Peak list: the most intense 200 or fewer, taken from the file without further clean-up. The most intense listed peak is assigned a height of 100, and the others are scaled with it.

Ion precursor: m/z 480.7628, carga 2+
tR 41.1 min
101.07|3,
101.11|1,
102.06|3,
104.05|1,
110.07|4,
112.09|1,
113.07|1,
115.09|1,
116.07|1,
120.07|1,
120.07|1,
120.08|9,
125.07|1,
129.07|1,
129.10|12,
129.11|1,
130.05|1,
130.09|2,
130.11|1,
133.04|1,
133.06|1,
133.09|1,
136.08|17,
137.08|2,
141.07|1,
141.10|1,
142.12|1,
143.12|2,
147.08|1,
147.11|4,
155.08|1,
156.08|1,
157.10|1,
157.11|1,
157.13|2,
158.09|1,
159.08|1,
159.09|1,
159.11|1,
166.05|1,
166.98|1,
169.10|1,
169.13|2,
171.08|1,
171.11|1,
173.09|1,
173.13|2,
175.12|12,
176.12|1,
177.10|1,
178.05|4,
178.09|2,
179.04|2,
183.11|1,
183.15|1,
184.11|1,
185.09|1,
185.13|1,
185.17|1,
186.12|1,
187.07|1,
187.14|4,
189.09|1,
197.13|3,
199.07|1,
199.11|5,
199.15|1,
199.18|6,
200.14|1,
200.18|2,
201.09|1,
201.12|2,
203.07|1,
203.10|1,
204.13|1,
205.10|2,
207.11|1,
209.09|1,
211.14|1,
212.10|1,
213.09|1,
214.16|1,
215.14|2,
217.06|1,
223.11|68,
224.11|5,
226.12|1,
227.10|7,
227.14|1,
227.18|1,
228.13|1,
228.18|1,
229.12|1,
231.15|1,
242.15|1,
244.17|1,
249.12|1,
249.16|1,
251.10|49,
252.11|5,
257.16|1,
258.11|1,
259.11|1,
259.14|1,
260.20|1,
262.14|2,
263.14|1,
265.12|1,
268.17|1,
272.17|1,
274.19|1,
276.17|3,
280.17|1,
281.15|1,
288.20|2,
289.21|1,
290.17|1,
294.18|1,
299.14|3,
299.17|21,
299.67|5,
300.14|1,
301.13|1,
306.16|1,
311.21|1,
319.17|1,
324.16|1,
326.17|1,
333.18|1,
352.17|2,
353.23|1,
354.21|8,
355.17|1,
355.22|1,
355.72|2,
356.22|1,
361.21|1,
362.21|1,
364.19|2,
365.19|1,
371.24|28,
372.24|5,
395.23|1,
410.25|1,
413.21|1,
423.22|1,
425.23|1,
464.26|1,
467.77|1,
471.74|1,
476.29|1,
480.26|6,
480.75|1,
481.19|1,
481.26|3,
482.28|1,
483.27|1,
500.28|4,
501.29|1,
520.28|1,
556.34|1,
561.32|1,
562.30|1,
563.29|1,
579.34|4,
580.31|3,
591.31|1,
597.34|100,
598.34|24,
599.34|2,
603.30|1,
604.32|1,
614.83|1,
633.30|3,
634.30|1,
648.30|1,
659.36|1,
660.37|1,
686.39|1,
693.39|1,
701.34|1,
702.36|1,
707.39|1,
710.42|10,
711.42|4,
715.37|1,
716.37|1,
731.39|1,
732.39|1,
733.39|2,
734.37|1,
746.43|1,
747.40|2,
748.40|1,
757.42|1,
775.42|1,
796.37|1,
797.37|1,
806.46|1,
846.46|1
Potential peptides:
#1 SYIPEPVR | high, 99%
Elemental formula: C44H69N11O13
Mass error: +3.6 ppm
Share of listed intensity explained: 69%
Bond coverage: 6 of 7
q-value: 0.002
Termini: one end was not made by the enzyme
Explained peaks: 597.34 [y5], 223.11 [a2], 251.10 [b2], 371.24 [y3], 598.34 [y5 isotope], 299.17 [y5 2+], 136.08 [Y immonium], 175.12 [y1], 710.42 [y6], 354.21 [y3-NH3], 227.10 [internal PE], 299.67 [y5 2+ isotope], 199.11 [internal PE-CO], 224.11 [a2 isotope], 252.11 [b2 isotope], 372.24 [y3 isotope], 711.42 [y6 isotope], 500.28 [y4], 580.31 [y5-NH3], 197.13 [internal PV], 102.06 [E immonium], 169.13 [internal PV-CO], 364.19 [b3], 599.34 [y5 2nd isotope], 355.72 [y6 2+], 137.08 [Y immonium isotope], 183.15 [internal IP-CO], 423.22 [internal PEPV], 290.17 [y5-H2O 2+], 326.17 [internal EPV], 211.14 [internal IP], 274.19 [y2], 355.22 [y3-NH3 isotope], 501.29 [y4 isotope], 129.11 [R immonium], 112.09 [R-NH3 immonium], 158.09 [y1-NH3], 693.39 [y6-NH3], 365.19 [b3 isotope], 356.22 [y6 2+ isotope], 176.12 [y1 isotope], 324.16 [internal PEP], 209.09 [internal PE-H2O], 157.11 [y1-H2O], 257.16 [y2-NH3]

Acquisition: Peptides were produced with trypsin as the protease. Spectra were recorded on Q Exactive using HCD fragmentation.